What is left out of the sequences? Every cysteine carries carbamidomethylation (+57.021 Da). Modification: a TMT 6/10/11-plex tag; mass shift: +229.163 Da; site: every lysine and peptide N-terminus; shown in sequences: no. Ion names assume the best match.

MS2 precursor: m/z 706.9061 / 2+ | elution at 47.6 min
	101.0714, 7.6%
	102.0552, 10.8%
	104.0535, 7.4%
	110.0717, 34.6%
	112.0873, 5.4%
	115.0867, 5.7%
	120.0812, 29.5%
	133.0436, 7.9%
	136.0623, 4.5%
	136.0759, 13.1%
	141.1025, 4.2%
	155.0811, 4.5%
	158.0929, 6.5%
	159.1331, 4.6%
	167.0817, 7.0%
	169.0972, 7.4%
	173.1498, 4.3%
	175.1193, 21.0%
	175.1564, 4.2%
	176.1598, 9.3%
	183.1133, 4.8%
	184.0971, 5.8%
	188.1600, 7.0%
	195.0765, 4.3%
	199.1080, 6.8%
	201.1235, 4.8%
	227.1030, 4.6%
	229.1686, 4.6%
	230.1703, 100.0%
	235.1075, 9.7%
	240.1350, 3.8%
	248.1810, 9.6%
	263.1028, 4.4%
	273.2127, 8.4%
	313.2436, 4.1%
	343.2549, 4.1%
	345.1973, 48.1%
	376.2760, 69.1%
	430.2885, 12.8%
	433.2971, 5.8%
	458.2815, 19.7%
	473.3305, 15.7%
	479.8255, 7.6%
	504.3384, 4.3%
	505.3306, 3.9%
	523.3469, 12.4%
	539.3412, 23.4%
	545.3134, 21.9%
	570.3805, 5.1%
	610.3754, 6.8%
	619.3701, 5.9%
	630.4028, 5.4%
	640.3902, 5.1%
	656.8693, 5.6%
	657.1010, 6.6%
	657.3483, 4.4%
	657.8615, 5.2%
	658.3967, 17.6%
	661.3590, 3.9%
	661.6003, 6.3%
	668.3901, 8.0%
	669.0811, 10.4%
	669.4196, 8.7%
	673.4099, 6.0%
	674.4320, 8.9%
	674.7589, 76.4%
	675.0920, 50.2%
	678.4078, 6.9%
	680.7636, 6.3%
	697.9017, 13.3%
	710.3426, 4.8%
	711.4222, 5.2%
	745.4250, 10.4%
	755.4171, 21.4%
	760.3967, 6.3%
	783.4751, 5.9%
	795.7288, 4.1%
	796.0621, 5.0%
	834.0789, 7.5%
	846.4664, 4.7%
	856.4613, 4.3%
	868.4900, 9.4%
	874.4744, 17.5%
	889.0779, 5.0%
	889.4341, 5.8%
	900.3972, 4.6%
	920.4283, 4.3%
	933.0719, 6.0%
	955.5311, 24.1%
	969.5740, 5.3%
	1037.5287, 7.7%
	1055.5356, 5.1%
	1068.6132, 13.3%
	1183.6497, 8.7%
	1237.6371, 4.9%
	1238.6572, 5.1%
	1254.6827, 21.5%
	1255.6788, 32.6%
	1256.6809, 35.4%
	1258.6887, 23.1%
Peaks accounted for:
y1: 376.2760
y2: 539.3412
y3: 668.3901
y4: 755.4171
y5: 868.4900
y6: 955.5311
y7: 1068.6132
b1: 345.1973
b2: 458.2815
b3: 545.3134
b4: 658.3967
b5: 745.4250
b6: 874.4744
b7: 1037.5287
b4-H2O: 640.3902
b6-H2O: 856.4613
a2: 430.2885
a4: 630.4028
p-H2O^2: 697.9017
Imm-E: 102.0552
Imm-Y: 136.0759
tag ion: 230.1703
Matches: {"DISLSEYK": "almost certain, 99%"}
Modified residues: only the fixed ones; Elemental formula: C58[13C]8H107N11[15N]2O20; Theoretical neutral mass: 1411.7964 Da; Intensity explained: 39%; Backbone bonds with an ion: 7 of 7; Source protein: Peroxiredoxin-1 (Prdx1, P35700); Organism: Mus musculus; Stretches of unproven order: none

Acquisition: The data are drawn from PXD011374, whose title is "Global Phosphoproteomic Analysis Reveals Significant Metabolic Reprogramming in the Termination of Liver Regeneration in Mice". Derived from Mus musculus. Experimental condition: material: liver; extract: phosphopeptides (IMAC enrichment). Enzyme: trypsin. The measurements used Q Exactive Plus as the mass spectrometer and HCD for fragmentation.